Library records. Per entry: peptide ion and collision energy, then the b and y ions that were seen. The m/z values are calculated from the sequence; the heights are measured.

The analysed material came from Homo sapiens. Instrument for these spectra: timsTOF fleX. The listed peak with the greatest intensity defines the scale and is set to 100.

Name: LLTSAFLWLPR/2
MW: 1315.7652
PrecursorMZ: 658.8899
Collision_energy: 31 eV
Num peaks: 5
328.2231 27 b3
684.4191 69 y5
831.4875 62 y6
989.5567 100 y8
1203.6885 67 y10

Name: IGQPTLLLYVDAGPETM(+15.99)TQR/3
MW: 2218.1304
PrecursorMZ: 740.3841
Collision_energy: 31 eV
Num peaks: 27
303.1775 31 y2
404.2252 23 y3
439.7055 55 y7++
468.2162 33 y8++
497.2718 27 b5
503.7347 47 y9++
551.2606 42 y4
561.2482 57 y10++
610.3559 38 b6
610.7824 42 y11++
652.3083 31 y5
692.3141 35 y12++
723.4399 38 b7
748.8561 59 y13++
781.3509 27 y6
805.3981 38 y14++
836.5240 27 b8
878.4036 100 y7
935.4251 51 y8
960.9904 35 y17++
999.5873 46 b9
1006.4622 35 y9
1098.6558 19 b10
1121.4891 48 y10
1213.6827 14 b11
1220.5576 22 y11
1341.7413 12 b13

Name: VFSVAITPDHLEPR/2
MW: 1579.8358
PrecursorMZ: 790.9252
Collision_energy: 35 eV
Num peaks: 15
247.1441 36 b2
272.1717 77 y2
334.1761 57 b3
401.2143 67 y3
504.2816 74 b5
514.2984 64 y4
617.3657 100 b6
651.3573 71 y5
718.4134 64 b7
863.4370 36 y7
964.4847 93 y8
1067.5520 79 b10
1077.5687 54 y9
1148.6058 87 y10
1334.7063 59 y12

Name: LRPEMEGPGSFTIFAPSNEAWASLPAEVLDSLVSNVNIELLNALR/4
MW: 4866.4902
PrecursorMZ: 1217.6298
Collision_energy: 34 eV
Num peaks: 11
473.2831 100 y4
586.3671 59 y5
699.4512 76 y6
781.8872 29 b14++
817.4058 84 b15++
828.4938 70 y7
1055.6207 47 y9
1154.6892 36 y10
1201.5670 61 b11
1268.7321 67 y11
1355.7642 51 y12